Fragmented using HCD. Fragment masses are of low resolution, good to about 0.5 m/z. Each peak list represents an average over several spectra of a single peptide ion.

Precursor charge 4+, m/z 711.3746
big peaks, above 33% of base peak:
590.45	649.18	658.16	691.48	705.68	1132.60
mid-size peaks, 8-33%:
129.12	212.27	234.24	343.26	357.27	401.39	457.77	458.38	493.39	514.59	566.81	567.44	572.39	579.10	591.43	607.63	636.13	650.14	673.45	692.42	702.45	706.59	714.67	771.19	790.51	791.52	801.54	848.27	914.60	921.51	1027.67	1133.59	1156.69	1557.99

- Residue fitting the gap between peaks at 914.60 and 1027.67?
  A residue mass of 113.08, that of leucine or isoleucine (L/I), matches the observed gap of 113.07.

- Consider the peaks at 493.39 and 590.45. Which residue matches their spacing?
  The gap amounts to 97.06; the matching residue is proline (P) at residue mass 97.05.

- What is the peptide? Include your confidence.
  ALNEHHVLLEGTLLK(+42.01)PNMVTPGSDSK
Posterior probability: 99%

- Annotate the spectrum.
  [(129.12, "y1-H2O"), (234.24, "y2"), (401.39, "b7^2"), (457.77, "b8^2"), (493.39, "y5"), (514.59, "b9^2 or b14^3"), (566.81, "y11^2"), (572.39, "y6-H2O"), (579.10, "b10^2"), (590.45, "y6"), (591.43, "y6 iso1"), (607.63, "b11^2"), (649.18, "b12-H2O^2"), (658.16, "b12^2"), (673.45, "y7-H2O"), (691.48, "y7"), (692.42, "y7 iso1"), (702.45, "b6"), (705.68, "b13-H2O^2"), (714.67, "b13^2"), (771.19, "b14^2"), (790.51, "y8"), (791.52, "y8 iso1"), (801.54, "b7"), (914.60, "b8"), (921.51, "y9"), (1027.67, "b9"), (1132.60, "y11"), (1133.59, "y11 iso1"), (1156.69, "b10")]